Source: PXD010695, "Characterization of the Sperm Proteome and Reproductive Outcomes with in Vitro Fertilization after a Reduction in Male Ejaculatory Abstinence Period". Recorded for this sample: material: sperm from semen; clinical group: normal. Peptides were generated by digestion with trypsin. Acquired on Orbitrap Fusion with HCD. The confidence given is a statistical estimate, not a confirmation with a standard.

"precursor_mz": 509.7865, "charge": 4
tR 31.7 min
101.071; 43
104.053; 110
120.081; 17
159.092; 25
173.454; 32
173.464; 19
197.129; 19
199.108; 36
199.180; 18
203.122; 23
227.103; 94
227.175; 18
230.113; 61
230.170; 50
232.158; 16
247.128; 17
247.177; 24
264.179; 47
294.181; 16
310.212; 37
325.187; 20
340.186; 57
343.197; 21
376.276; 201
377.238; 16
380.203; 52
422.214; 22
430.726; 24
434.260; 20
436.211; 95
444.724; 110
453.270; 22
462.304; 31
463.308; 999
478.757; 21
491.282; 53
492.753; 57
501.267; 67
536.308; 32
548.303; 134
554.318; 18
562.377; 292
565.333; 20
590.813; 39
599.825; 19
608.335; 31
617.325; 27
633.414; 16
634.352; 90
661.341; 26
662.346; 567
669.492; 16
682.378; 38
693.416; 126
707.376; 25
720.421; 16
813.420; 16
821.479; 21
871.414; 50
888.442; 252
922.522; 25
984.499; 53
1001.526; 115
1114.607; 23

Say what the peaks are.
y_1 (376.276); y_2 (463.308); y_2(2+) (232.158); y_3 (562.377); y_4 (693.416); y_5 (821.479); y_6 (922.522); b_1 (377.238); b_2 (434.260); b_3 (491.282); b_4 (548.303); b_5 (662.346); b_7 (888.442); b_8 (1001.526); b_9 (1114.607); b_7-NH3 (871.414); b_8-NH3 (984.499); a_5 (634.352); int. PE-CO (199.108); int. LL-CO (199.180); int. PE (227.103); int. LL (227.175); int. TQ (230.113); int. LTQ-H2O (325.187); int. PEL (340.186); int. LTQ (343.197); int. PELL (453.270); int. PELLT (554.318); int. PELLTQ (682.378); immonium Q (101.071); immonium M (104.053); immonium F (120.081); cleaved tag (230.170)

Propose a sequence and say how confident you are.
[+229.1629]-FGGGNPELLTQMVSK[+229.1629]
Match confidence: 0.99
Also possible: none